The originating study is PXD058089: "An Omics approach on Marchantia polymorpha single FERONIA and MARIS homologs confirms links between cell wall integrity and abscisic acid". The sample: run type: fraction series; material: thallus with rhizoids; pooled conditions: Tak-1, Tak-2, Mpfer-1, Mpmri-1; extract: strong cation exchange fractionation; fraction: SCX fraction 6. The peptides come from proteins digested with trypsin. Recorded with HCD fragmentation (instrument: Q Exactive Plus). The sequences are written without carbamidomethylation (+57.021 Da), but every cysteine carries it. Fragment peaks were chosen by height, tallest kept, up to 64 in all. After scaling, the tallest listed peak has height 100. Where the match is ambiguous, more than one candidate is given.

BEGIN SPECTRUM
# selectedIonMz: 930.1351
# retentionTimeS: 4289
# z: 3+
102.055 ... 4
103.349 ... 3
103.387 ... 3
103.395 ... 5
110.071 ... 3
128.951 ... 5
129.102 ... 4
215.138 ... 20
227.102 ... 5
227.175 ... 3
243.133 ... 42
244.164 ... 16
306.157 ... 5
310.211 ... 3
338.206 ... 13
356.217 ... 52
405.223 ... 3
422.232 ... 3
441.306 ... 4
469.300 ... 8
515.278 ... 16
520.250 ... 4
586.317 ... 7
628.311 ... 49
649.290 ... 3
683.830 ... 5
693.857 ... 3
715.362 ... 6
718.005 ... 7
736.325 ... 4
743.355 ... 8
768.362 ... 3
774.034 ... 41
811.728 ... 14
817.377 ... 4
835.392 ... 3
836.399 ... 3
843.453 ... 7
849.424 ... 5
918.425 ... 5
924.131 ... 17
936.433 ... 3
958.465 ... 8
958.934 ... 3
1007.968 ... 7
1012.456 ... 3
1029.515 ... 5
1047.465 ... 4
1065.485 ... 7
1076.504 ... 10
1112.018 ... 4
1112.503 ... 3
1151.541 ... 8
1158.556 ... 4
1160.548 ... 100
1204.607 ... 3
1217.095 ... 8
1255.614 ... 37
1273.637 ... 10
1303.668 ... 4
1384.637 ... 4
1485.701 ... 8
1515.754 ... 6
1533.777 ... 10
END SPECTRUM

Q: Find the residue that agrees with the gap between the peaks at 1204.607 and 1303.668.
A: The gap is 99.061, which matches valine (V), residue mass 99.068.

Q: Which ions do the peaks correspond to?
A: 1160.548 -> y22++; 356.217 -> b3; 628.311 -> y12++; 243.133 -> b2; 1255.614 -> y12; 215.138 -> a2; 924.131 -> p-H2O+++; 515.278 -> y5; 244.164 -> y2; 811.728 -> y23+++; 338.206 -> b3-H2O; 1533.777 -> b14; 1273.637 -> y24++; 1076.504 -> y20++; 1151.541 -> y22-H2O++; 958.465 -> y9; 1217.095 -> y23++; 469.300 -> b4; 743.355 -> y14++; 1485.701 -> y14; 843.453 -> y8; 586.317 -> y6; 1007.968 -> y19++; 715.362 -> y7; 1515.754 -> b14-H2O; 849.424 -> y24+++; 306.157 -> PAH internal; 227.102 -> EP internal; 683.830 -> y13-H2O++; 1029.515 -> y10; 441.306 -> a4; 1112.018 -> y21++; 1158.556 -> y11; 129.102 -> y1-H2O; 1303.668 -> b12; 1384.637 -> y13; 102.055 -> a1; 520.250 -> PAHVD internal; 227.175 -> IL internal; 405.223 -> PAHV internal; 110.071 -> imm. H; 693.857 -> b13-H2O++; 836.399 -> y16++; 649.290 -> PAHVDE internal; 1204.607 -> b11; 422.232 -> y8++

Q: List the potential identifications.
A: EILLPAHVDESVTEPEADKEAPSSPK - 99%